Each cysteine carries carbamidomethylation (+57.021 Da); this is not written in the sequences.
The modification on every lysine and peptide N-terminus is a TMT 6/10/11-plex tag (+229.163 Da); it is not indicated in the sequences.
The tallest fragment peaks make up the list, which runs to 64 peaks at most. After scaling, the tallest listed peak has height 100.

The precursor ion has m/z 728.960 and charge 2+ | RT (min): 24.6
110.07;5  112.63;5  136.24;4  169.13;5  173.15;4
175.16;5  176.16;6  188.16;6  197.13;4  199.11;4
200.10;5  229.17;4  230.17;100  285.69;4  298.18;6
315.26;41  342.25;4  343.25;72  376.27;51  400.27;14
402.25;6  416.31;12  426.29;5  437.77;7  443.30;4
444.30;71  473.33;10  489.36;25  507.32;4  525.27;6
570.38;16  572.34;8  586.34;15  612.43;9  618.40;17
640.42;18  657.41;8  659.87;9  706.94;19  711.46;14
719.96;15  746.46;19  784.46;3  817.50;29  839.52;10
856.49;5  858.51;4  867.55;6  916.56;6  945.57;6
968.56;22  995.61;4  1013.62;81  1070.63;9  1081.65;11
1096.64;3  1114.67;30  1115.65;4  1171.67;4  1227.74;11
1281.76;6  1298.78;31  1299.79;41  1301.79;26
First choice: LTPVAQELK - almost certain, 99%
Chemical formula: C61[13C]8H119N13[15N]2O18 | Calculated monoisotopic mass: 1455.9067 Da | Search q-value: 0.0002 | Protein: Apolipoprotein A-I (APOA1, P08250) | Position in protein: 142-150 | Measured neutral mass: 1455.905 Da | Residues the ladder does not order: none
Annotation:
110.07;5(unassigned)  112.63;5(unassigned)  136.24;4(unassigned)  169.13;5(internal PV-CO)  173.15;4(unassigned)
175.16;5(unassigned)  176.16;6(unassigned)  188.16;6(unassigned)  197.13;4(internal PV)  199.11;4(internal TP)
200.10;5(internal AQ)  229.17;4(unassigned)  230.17;100(whole tag)  285.69;4(unassigned)  298.18;6(internal TPV)
315.26;41(a1)  342.25;4(unassigned)  343.25;72(b1)  376.27;51(y1)  400.27;14(unassigned)
402.25;6(unassigned)  416.31;12(a2)  426.29;5(b2-H2O)  437.77;7(unassigned)  443.30;4(unassigned)
444.30;71(b2)  473.33;10(unassigned)  489.36;25(y2)  507.32;4(y7 2+)  525.27;6(internal PVAQE)
570.38;16(unassigned)  572.34;8(unassigned)  586.34;15(unassigned)  612.43;9(a4)  618.40;17(y3)
640.42;18(b4)  657.41;8(unassigned)  659.87;9(unassigned)  706.94;19(unassigned)  711.46;14(b5)
719.96;15(precursor-H2O 2+)  746.46;19(y4)  784.46;3(unassigned)  817.50;29(y5)  839.52;10(b6)
856.49;5(unassigned)  858.51;4(unassigned)  867.55;6(unassigned)  916.56;6(y6)  945.57;6(unassigned)
968.56;22(b7)  995.61;4(y7-H2O)  1013.62;81(y7)  1070.63;9(unassigned)  1081.65;11(b8)
1096.64;3(y8-H2O)  1114.67;30(y8)  1115.65;4(unassigned)  1171.67;4(unassigned)  1227.74;11(unassigned)
1281.76;6(unassigned)  1298.78;31(unassigned)  1299.79;41(unassigned)  1301.79;26(unassigned)

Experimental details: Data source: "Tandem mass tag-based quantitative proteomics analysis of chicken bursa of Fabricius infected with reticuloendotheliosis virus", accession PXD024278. Origin (species): Gallus gallus. Sample details: strain: specific-pathogen-free chicken; material: bursa of Fabricius; fraction: 5. The digest was prepared with trypsin. Peptides were fragmented with HCD and the spectra were recorded on Q Exactive Plus.